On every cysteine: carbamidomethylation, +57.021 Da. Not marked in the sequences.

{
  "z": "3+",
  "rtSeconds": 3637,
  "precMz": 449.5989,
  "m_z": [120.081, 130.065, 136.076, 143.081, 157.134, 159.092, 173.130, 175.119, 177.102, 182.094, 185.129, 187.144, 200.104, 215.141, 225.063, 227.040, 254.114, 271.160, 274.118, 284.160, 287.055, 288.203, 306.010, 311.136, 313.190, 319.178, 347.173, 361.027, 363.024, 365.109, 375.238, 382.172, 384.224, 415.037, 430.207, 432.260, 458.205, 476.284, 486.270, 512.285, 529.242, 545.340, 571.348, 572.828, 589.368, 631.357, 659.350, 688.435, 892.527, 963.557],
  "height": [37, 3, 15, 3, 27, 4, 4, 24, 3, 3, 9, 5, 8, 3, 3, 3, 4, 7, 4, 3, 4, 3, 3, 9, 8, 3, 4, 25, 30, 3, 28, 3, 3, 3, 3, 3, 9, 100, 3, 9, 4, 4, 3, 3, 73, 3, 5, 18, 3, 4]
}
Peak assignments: 175.119 (y1 +R), 288.203 (y2 +I), 375.238 (y3 +S), 476.284 (y4 +T), 589.368 (y5 +I), 688.435 (y6 +V), 892.527 (y8 +GF), 963.557 (y9 +A), 185.129 (b2 +AL), 313.190 (b3 +Q), 384.224 (b4 +A), 512.285 (b6 +AG), 659.350 (b7 +F), 572.828 (y11-H2O++), 157.134 (a2), 631.357 (a7), 143.081 (int(AA)), 187.144 (int(IT-CO)), 200.104 (int(QA)), 215.141 (int(IT)), 347.173 (int(AAGF)), 120.081 (imm. F)
Peptide: ALQAAGFVITSIR
Assignment confidence: 99%
Mods: none
Calculated mass: 1345.7718 Da
Precursor mass error: +2.3 ppm
Bonds covered: 11 of 12
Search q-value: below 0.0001
Protein: Small ribosomal subunit protein uS11 (rpsK, Q57CT1)
Order taken from the database: A1-L2

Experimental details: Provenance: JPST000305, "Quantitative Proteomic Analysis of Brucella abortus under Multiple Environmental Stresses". Source organism: Brucella abortus. Experimental condition: strain: 104-M; material: cells. The protease used was trypsin. MS instrument: Q Exactive.